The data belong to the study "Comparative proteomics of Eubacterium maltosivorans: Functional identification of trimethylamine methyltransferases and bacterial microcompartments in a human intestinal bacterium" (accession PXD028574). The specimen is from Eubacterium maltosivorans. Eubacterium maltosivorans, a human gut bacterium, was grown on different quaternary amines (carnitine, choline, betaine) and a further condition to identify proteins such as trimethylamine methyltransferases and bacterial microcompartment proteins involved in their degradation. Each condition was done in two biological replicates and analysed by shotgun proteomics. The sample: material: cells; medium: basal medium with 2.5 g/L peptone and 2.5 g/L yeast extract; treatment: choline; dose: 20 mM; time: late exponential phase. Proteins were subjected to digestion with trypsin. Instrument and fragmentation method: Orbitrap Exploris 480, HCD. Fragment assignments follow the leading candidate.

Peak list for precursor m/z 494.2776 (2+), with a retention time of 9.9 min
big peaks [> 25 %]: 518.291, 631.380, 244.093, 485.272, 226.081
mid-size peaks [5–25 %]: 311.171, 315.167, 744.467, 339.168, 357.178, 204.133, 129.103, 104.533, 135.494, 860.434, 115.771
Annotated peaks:
mz,ion
518.291,y5
631.380,y6
244.093,b2
485.272,precursor-H2O++
226.081,b2-H2O
315.167,y3-H2O
744.467,y7
339.168,b3-H2O
357.178,b3
204.133,y2
129.103,y1-H2O
Top candidate: ENLLGKEGK - near certain, 99%
Modified residues: none
Precursor mass error: +1.0 ppm
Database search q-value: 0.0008
Protein: Acyl-CoA dehydrogenase (CPZ25_015210, A0A4P9CAK9)
Location: 222-230
Measured neutral mass: 986.541 Da